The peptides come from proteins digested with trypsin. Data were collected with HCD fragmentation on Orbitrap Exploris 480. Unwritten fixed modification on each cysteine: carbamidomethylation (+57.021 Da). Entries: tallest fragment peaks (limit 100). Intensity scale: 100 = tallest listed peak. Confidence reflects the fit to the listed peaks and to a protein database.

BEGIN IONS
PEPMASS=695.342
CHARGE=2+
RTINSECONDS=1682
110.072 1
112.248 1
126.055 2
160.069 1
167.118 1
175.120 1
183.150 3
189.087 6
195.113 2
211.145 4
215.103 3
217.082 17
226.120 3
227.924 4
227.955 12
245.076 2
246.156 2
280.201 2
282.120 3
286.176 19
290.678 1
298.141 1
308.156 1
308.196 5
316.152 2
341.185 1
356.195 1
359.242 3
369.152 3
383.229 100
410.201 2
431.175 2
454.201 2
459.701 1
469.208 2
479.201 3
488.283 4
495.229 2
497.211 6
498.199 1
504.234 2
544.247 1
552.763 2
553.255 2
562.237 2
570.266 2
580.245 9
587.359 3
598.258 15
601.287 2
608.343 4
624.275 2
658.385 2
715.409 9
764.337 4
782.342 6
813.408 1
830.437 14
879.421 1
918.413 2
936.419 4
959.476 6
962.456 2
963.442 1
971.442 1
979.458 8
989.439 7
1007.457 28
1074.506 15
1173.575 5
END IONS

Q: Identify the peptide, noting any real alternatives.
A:
1) GSHSQTPSPGAPPLG 99%

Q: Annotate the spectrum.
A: y3 (286.18), y4 (383.23), y7 (608.34), b3 (282.12), b4 (369.15), b5 (497.21), b6 (598.26), b8 (782.34), b10 (936.42), b11 (1007.46), b11^2 (504.23), b12^2 (552.76), b13^2 (601.29), b5-H2O (479.20), b6-H2O (580.25), b8-H2O (764.34), b10-H2O (918.41), b11-H2O (989.44), b11-H2O^2 (495.23), b12-NH3^2 (544.25), a6 (570.27), a11 (979.46), internal-PP-CO (167.12), internal-PL-CO (183.15), internal-PP (195.11), internal-PL (211.15), internal-PGA (226.12), internal-PPL (308.20), internal-PSPGA (410.20), immonium H (110.07)

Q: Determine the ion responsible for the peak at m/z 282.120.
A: The peak at m/z 282.120 is assigned to b3, which represents the first 3 residues (GSH), charge 1+.

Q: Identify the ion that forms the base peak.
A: Ion: y4. m/z: 383.229. Corresponds to the last 4 residues (PPLG), charge 1+.

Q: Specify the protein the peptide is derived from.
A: Synapsin-1 (SYN1, A0A0P6JH23, Heterocephalus glaber), residues 431 to 445; number of other genes with the same peptide: 1.

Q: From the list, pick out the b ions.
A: b3, b4, b5, b6, b8, b10, b11, b12 and b13.